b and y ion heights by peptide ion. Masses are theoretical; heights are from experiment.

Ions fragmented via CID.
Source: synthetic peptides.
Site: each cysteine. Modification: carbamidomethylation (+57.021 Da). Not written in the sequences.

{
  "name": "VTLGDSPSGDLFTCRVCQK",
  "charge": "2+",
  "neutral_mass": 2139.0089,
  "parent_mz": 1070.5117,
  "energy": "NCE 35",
  "peaks": [[435.202,3.0,"y3"],[486.256,1.0,"b5"],[534.270,1.0,"y4"],[573.288,2.0,"b6"],[606.305,3.0,"y9++"],[690.372,2.0,"y5"],[692.329,2.0,"y11++"],[735.845,2.0,"y12++"],[757.373,1.0,"b8"],[784.371,12.0,"y13++"],[827.887,100.0,"y14++"],[850.402,8.0,"y6"],[885.401,5.0,"y15++"],[913.912,15.0,"y16++"],[929.421,9.0,"b10"],[933.430,3.0,"b17++"],[951.450,11.0,"y7"],[970.454,19.0,"y17++"],[997.459,5.0,"b18++"],[1020.977,7.0,"y18++"],[1042.505,4.0,"b11"],[1098.518,9.0,"y8"],[1189.573,2.0,"b12"],[1211.602,30.0,"y9"],[1326.629,2.0,"y10"],[1383.651,4.0,"y11"],[1470.683,2.0,"y12"],[1567.736,14.0,"y13"],[1606.753,2.0,"b15"],[1654.768,6.0,"y14"],[1705.821,5.0,"b16"],[1826.816,1.0,"y16"],[1865.852,2.0,"b17"]]
}

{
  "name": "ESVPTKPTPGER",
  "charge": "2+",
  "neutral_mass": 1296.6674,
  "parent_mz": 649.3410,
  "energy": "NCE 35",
  "peaks": [[328.672,2.0,"y6++"],[392.719,7.0,"y7++"],[443.243,1.0,"y8++"],[458.236,11.0,"y4"],[469.253,2.0,"b9++"],[491.769,100.0,"y9++"],[497.764,1.0,"b10++"],[541.304,15.0,"y10++"],[559.283,4.0,"y5"],[584.820,16.0,"y11++"],[656.336,72.0,"y6"],[784.431,10.0,"y7"],[840.446,2.0,"b8"],[885.479,6.0,"y8"],[982.532,43.0,"y9"],[1123.563,4.0,"b11"]]
}

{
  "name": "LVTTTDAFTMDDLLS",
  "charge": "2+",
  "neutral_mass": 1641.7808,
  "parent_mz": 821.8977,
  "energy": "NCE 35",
  "peaks": [[314.207,2.5,"b3"],[415.255,1.3,"b4"],[447.245,3.8,"y4"],[516.303,5.1,"b5"],[562.272,12.7,"y5"],[631.330,7.6,"b6"],[693.312,20.3,"y6"],[702.367,16.5,"b7"],[794.360,100.0,"y7"],[849.435,60.8,"b8"],[941.428,25.3,"y8"],[950.483,19.0,"b9"],[1012.466,7.6,"y9"],[1081.523,27.8,"b10"],[1127.493,11.4,"y10"],[1196.550,8.9,"b11"],[1228.540,3.8,"y11"],[1311.577,15.2,"b12"],[1329.588,3.8,"y12"],[1424.661,43.0,"b13"]]
}

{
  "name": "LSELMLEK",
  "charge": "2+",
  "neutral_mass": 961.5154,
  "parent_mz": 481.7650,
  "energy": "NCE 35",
  "peaks": [[147.113,3.0,"y1"],[201.123,29.0,"b2"],[260.644,1.0,"y4++"],[276.155,7.0,"y2"],[330.166,8.0,"b3"],[381.707,2.0,"y6++"],[389.239,15.0,"y3"],[425.223,6.0,"y7++"],[443.250,10.0,"b4"],[520.280,24.0,"y4"],[574.291,6.0,"b5"],[633.364,34.0,"y5"],[687.375,4.0,"b6"],[762.407,100.0,"y6"],[816.417,7.0,"b7"],[849.439,42.0,"y7"]]
}

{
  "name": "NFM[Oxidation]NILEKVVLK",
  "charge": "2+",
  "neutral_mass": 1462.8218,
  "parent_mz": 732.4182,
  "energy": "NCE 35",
  "peaks": [[260.197,29.0,"y2"],[262.119,17.0,"b2"],[358.239,4.0,"y6++"],[359.265,28.0,"y3"],[409.154,16.0,"b3"],[414.781,2.0,"y7++"],[458.334,26.0,"y4"],[471.323,8.0,"y8++"],[503.755,19.0,"b8++"],[523.197,13.0,"b4"],[528.345,9.0,"y9++"],[553.289,29.0,"b9++"],[586.429,62.0,"y5"],[601.862,100.0,"y10++"],[602.823,21.0,"b10++"],[636.281,50.0,"b5"],[659.365,11.0,"b11++"],[675.397,63.0,"y11++"],[715.471,80.0,"y6"],[749.365,17.0,"b6"],[828.555,95.0,"y7"],[878.408,24.0,"b7"],[941.639,22.0,"y8"],[1006.503,10.0,"b8"],[1055.682,51.0,"y9"],[1105.571,33.0,"b9"],[1202.718,29.0,"y10"],[1204.639,65.0,"b10"],[1317.724,36.0,"b11"]]
}

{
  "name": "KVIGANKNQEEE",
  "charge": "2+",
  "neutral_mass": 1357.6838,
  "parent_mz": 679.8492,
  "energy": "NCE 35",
  "peaks": [[228.171,6.0,"b2"],[277.103,3.0,"y2"],[341.255,22.0,"b3"],[388.675,5.0,"y6++"],[398.276,6.0,"b4"],[406.146,3.0,"y3"],[413.251,1.0,"b8++"],[469.313,28.0,"b5"],[477.280,8.0,"b9++"],[481.215,1.0,"y8++"],[509.725,2.0,"y9++"],[534.204,9.0,"y4"],[541.801,33.0,"b10++"],[566.267,29.0,"y10++"],[583.356,26.0,"b6"],[606.323,100.0,"b11++"],[615.802,31.0,"y11++"],[648.247,16.0,"y5"],[711.451,25.0,"b7"],[776.342,14.0,"y6"],[825.494,7.0,"b8"],[890.385,29.0,"y7"],[953.553,28.0,"b9"],[961.422,15.0,"y8"],[1018.444,84.0,"y9"],[1082.595,27.0,"b10"],[1131.528,79.0,"y10"],[1211.638,4.0,"b11"],[1230.596,23.0,"y11"]]
}

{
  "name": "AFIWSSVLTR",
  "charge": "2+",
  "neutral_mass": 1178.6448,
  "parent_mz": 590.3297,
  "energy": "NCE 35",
  "peaks": [[175.119,2.0,"y1"],[219.113,24.0,"b2"],[276.167,15.0,"y2"],[288.179,1.0,"y5++"],[332.197,26.0,"b3"],[389.251,20.0,"y3"],[424.735,1.0,"y7++"],[481.277,49.0,"y8++"],[488.319,12.0,"y4"],[518.276,23.0,"b4"],[554.811,3.0,"y9++"],[575.351,25.0,"y5"],[605.308,8.0,"b5"],[662.383,57.0,"y6"],[692.340,4.0,"b6"],[791.409,7.0,"b7"],[848.462,100.0,"y7"],[904.493,11.0,"b8"],[961.547,34.0,"y8"],[1005.540,4.0,"b9"]]
}

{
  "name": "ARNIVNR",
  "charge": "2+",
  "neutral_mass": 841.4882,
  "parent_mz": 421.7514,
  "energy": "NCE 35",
  "peaks": [[175.119,87.1,"y1"],[228.146,29.0,"b2"],[289.162,25.8,"y2"],[308.182,9.7,"y5++"],[334.696,6.5,"b6++"],[342.188,19.4,"b3"],[386.233,25.8,"y6++"],[388.230,74.2,"y3"],[455.272,32.3,"b4"],[501.314,45.2,"y4"],[554.341,83.9,"b5"],[615.357,100.0,"y5"],[668.384,74.2,"b6"]]
}

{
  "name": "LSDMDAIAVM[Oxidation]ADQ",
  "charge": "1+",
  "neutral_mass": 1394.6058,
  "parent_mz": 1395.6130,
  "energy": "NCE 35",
  "peaks": [[480.176,10.0,"y4"],[562.218,5.0,"b5"],[579.244,11.0,"y5"],[633.255,13.0,"b6"],[650.281,54.0,"y6"],[746.339,24.0,"b7"],[763.365,17.0,"y7"],[817.376,45.0,"b8"],[834.403,11.0,"y8"],[916.444,100.0,"b9"],[949.430,6.0,"y9"],[1063.480,57.0,"b10"],[1080.470,6.0,"y10"],[1134.517,49.0,"b11"],[1195.497,5.0,"y11"],[1249.544,96.0,"b12"],[1282.529,1.0,"y12"]]
}

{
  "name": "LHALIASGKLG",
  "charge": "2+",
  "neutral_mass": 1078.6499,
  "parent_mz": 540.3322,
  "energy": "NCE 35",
  "peaks": [[189.123,5.0,"y2"],[251.150,45.0,"b2"],[310.200,2.0,"b6++"],[317.218,3.0,"y3"],[322.187,27.0,"b3"],[323.200,4.0,"y7++"],[374.240,7.0,"y4"],[382.227,2.0,"b8++"],[435.271,25.0,"b4"],[446.274,19.0,"b9++"],[461.272,15.0,"y5"],[483.790,36.0,"y10++"],[502.816,100.0,"b10++"],[532.309,28.0,"y6"],[548.355,21.0,"b5"],[619.393,21.0,"b6"],[645.393,28.0,"y7"],[706.425,13.0,"b7"],[758.477,24.0,"y8"],[763.446,9.0,"b8"],[829.514,82.0,"y9"],[891.541,23.0,"b9"]]
}

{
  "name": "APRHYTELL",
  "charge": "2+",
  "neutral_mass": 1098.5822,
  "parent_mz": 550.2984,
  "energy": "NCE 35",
  "peaks": [[245.186,4.0,"y2"],[363.688,4.0,"b6++"],[428.209,40.0,"b7++"],[462.257,5.0,"b4"],[475.276,10.0,"y4"],[484.751,100.0,"b8++"],[514.780,2.0,"y8++"],[625.320,6.0,"b5"],[726.368,5.0,"b6"],[775.398,1.0,"y6"],[855.411,10.0,"b7"],[968.495,2.0,"b8"]]
}

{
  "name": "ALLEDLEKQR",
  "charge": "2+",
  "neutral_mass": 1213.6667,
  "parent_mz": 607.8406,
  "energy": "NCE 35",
  "peaks": [[303.178,9.1,"y2"],[431.272,27.3,"y3"],[459.238,18.2,"y7++"],[515.780,100.0,"y8++"],[542.282,9.1,"b5"],[560.315,27.3,"y4"],[572.322,18.2,"y9++"],[673.399,27.3,"y5"],[788.426,36.4,"y6"],[917.469,36.4,"y7"],[1030.553,18.2,"y8"]]
}